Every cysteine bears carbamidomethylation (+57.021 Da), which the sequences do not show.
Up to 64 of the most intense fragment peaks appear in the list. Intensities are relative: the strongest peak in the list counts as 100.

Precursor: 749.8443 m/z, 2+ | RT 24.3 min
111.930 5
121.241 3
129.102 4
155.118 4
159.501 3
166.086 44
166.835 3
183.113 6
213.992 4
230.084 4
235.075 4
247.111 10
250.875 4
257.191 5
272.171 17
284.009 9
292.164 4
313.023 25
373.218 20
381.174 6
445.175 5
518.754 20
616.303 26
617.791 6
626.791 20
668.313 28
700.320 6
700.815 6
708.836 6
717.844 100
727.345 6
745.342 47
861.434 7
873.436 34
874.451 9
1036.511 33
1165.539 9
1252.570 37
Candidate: VM(+15.99)SEYKENETPR - very strong
Molecular formula: C62H99N17O24S
Theoretical neutral mass: 1497.6770 Da
Error: -1.9 ppm
Protein match: Putative ankyrin repeat domain-containing protein 26-like protein (ANKRD26P1, Q6NSI1)
Protein's organism: Homo sapiens
Fragment matches: 183.113: b_2-CH4SO | 235.075: int(M(+15.99)S) | 247.111: b_2 | 272.171: y_2 | 292.164: int(YK) | 373.218: y_3 | 445.175: b_4-H2O | 518.754: y_8²⁺ | 616.303: y_5 | 617.791: y_10-H2O²⁺ | 626.791: y_10²⁺ | 668.313: y_11-CH4SO²⁺ | 700.320: y_11²⁺ | 717.844: prec-CH4SO²⁺ | 727.345: y_6-H2O | 745.342: y_6 | 873.436: y_7 | 1036.511: y_8 | 1165.539: y_9 | 1252.570: y_10

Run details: The sample under study is from Homo sapiens. Note that fragmentation was by HCD.